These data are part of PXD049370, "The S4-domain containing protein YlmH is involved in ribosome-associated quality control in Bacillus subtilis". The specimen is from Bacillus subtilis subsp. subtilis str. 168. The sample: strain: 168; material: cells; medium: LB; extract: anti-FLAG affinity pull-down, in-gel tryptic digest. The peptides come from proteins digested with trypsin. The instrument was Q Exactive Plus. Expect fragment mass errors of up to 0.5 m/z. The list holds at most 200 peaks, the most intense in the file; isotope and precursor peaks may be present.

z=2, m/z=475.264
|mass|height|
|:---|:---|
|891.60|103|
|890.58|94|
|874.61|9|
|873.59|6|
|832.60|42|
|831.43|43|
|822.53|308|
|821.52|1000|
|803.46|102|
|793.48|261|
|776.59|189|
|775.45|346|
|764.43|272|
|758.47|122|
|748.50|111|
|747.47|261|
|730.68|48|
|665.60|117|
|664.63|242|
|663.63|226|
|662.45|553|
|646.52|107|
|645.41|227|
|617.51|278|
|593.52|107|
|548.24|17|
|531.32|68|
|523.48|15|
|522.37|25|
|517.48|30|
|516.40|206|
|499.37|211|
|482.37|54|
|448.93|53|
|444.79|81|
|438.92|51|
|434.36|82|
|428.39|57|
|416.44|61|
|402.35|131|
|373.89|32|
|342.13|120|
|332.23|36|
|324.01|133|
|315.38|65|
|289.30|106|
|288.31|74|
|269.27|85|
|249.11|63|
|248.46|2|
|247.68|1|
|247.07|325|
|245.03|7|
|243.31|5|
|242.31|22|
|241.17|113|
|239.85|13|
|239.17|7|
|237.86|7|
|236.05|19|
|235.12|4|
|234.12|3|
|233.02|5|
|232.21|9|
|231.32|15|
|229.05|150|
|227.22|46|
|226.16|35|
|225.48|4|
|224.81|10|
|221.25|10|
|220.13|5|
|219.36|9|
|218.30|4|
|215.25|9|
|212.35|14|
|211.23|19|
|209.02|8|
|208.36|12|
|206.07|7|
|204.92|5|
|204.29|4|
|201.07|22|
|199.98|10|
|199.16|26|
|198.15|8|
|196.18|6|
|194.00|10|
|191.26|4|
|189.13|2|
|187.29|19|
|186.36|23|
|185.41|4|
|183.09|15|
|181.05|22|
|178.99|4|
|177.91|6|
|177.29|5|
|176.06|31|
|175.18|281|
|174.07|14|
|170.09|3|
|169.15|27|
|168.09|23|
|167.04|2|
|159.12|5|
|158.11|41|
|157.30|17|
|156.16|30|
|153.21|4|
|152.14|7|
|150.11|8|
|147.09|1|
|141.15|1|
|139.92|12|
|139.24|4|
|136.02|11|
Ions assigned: y1-NH3 at 158.11; y1 at 175.18; b2-NH3 at 269.27; y2 at 288.31; b4 at 428.39; y3-NH3 at 434.36; b5-NH3 at 482.37; b5 at 499.37; y4 at 522.37; y5 at 593.52; b6-NH3 at 645.41; b6-NH3 iso1 at 646.52; b6 at 662.45; b6 iso1 at 663.63; a7 at 747.47; b7-NH3 at 758.47; b7 at 775.45; b7 iso1 at 776.59; y7 at 793.48
Top candidate: RQ[+0.9840]AAAYIR
Confidence: very strong
Next best: none
Chemical formula: C41H68N14O12
Theoretical neutral mass: 948.5141 Da
Backbone bonds with an ion: 6 of 7
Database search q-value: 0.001
Protein match: Large ribosomal subunit protein bL17 (rplQ, P20277)
Protein's organism: Bacillus subtilis
Neutral mass: 948.513 Da
Order not fixed by the main ion series: Q2-A3